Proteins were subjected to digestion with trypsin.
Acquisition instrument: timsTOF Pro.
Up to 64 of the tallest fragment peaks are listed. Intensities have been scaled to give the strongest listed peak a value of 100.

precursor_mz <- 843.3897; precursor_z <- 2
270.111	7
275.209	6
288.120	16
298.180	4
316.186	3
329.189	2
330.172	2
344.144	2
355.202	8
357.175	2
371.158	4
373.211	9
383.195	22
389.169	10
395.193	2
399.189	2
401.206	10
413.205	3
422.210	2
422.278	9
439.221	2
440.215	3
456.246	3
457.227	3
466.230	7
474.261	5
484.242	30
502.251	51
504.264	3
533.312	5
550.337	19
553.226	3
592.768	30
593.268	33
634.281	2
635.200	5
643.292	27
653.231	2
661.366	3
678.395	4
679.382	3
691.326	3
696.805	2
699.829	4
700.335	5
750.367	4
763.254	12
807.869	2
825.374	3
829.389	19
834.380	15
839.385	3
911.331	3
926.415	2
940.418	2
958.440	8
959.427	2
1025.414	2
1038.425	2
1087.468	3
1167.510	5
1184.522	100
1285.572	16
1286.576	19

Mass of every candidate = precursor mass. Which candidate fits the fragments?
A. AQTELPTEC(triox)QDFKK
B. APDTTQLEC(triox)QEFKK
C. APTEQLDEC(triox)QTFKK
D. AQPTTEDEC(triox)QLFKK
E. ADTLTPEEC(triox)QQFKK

Option E.

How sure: highly likely, 90%
Explained peaks: 275.209 y2; 422.278 y3; 550.337 y4; 678.395 y5; 829.389 y6; 958.440 y7; 1087.468 y8; 1184.522 y9; 592.768 y9^2; 1285.572 y10; 643.292 y10^2; 699.829 y11^2; 750.367 y12^2; 807.869 y13^2; 288.120 b3; 401.206 b4; 502.251 b5; 533.312 y4-NH3; 661.366 y5-NH3; 940.418 y7-H2O; 1167.510 y9-NH3; 634.281 y10-H2O^2; 691.326 y11-NH3^2; 270.111 b3-H2O; 383.195 b4-H2O; 484.242 b5-H2O; 839.385 b8-H2O; 373.211 a4; 474.261 a5; 834.380 p-H2O^2; 316.186 internal TLT; 635.200 internal PEEC(triox)Q; 763.254 internal PEEC(triox)QQ; 593.268 y9^2 isotope; 700.335 y11^2 isotope; 1286.576 y10 isotope